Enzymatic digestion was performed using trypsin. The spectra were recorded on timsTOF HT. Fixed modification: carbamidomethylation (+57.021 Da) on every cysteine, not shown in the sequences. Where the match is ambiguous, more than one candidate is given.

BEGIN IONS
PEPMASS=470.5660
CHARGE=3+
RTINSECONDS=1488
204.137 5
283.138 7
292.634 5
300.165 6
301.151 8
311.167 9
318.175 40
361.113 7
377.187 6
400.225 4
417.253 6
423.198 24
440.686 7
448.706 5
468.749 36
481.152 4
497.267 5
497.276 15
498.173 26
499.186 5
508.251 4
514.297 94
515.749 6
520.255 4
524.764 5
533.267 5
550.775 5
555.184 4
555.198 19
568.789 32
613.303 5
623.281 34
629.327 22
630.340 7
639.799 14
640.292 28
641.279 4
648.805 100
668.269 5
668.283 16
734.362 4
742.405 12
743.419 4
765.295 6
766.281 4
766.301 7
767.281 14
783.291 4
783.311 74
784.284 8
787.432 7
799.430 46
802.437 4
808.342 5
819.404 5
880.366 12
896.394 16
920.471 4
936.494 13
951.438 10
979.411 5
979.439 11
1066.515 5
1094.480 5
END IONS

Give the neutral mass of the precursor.
M = (m/z − 1.00728) × 3 = 1408.676 Da.

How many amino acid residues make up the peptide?
13 amino acid residues.

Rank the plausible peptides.
ICAEHGIDPVNGK
Confidence in the match: 0.99

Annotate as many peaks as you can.
204.137 is y2, 300.165 is y3-H2O, 301.151 is y3-NH3, 318.175 is y3, 400.225 is y8++, 417.253 is y4, 423.198 is internal HGID, 448.706 is b8++, 468.749 is y9++, 497.276 is y5-NH3, 514.297 is y5, 524.764 is y10-NH3++, 533.267 is y10++, 568.789 is y11++, 623.281 is b12-H2O++, 629.327 is y6, 639.799 is y12-H2O++, 640.292 is y12-NH3++, 648.805 is y12++, 668.283 is b6, 742.405 is y7, 799.430 is y8, 896.394 is b8, 936.494 is y9

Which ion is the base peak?
The peak at m/z 648.805 comes from y12++, that is, the last 12 residues (CAEHGIDPVNGK), charge 2+.

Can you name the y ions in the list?
y2, y3, y4, y5, y6, y7, y8, y9, y10, y11 and y12.

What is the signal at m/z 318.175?
The ion y3 gives the peak at m/z 318.175; it corresponds to the last 3 residues (NGK), charge 1+.

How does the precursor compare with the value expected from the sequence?
The error is -0.5 ppm, given a calculated m/z of 470.5662.